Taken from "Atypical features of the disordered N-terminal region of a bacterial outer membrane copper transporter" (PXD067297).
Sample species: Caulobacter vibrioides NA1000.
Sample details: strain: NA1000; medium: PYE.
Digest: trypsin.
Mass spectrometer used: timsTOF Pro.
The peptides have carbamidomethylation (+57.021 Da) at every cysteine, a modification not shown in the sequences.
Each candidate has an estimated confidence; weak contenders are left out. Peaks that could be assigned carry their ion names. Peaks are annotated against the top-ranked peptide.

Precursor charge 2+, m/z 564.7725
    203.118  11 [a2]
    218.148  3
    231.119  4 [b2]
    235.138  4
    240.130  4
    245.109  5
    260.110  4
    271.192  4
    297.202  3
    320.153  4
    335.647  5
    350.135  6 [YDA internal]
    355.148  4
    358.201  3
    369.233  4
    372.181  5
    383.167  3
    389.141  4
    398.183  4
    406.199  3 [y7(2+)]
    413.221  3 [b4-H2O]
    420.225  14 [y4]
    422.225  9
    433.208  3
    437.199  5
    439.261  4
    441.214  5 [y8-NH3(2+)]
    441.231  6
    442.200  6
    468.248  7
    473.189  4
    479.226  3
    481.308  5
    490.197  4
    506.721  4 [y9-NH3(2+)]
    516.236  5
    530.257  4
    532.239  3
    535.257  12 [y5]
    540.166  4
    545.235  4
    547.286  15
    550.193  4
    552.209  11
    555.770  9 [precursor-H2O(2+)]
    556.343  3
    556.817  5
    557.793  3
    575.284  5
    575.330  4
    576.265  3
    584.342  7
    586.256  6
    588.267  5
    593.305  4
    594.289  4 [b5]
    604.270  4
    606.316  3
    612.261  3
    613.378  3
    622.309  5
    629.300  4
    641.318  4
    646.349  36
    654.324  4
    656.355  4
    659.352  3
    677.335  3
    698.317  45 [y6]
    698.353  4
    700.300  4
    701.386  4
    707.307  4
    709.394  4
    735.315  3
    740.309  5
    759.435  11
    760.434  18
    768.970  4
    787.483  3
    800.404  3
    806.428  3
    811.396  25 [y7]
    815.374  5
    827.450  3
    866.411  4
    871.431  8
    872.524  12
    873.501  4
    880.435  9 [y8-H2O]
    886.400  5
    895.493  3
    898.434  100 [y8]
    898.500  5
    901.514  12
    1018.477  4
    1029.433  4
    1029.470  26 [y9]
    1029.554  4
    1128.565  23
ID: VMSIYDAAMK, probability 0.99
Mods: none; Precursor error: -4.5 ppm; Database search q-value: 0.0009; Protein: Aconitate hydratase (acnA, A0A0H3CE29); Cleavage: one end was not made by the enzyme; Order not shown by the fragments: A7-K10